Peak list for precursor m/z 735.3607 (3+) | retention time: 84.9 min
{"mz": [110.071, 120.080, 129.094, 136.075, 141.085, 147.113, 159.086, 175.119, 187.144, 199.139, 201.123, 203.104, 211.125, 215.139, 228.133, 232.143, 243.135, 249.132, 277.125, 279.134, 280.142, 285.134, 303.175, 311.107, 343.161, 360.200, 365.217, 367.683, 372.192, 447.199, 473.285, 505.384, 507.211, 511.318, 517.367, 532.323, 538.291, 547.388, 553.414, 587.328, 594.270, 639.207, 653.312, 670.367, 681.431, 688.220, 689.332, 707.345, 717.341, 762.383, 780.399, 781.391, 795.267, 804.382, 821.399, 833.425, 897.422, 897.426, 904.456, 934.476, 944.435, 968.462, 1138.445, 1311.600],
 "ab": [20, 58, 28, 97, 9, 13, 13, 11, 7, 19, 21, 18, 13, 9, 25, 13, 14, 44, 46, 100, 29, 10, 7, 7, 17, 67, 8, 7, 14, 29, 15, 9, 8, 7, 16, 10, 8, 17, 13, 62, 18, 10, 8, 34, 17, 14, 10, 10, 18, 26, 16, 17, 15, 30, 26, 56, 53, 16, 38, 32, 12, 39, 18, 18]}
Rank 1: EFILNYIDDLAYM[Oxidation]NIGAGR
Reliability: near certain, 99%
Alternative assignments: n/a
Mods: oxidation on M13 | Chemical formula: C99H150N24O31S | Precursor error: -0.8 ppm | Matched intensity: 39% | Cleavages seen: 11 of 18 | Order not shown by the fragments: E1-Y6, D8-L10
Ion assignments: 120.080 imm(F), 136.075 imm(Y), 175.119 y1, 232.143 y2, 303.175 y3, 360.200 y4, 367.683 y7^2, 372.192 b3-H2O, 473.285 y5, 507.211 internal YIDD, 587.328 y6, 670.367 y7-CH4SO, 717.341 y7-NH3, 762.383 b6-H2O, 780.399 b6, 833.425 y8-CH4SO, 897.426 y8, 968.462 y9, 1311.600 y12

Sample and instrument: The protease used was trypsin.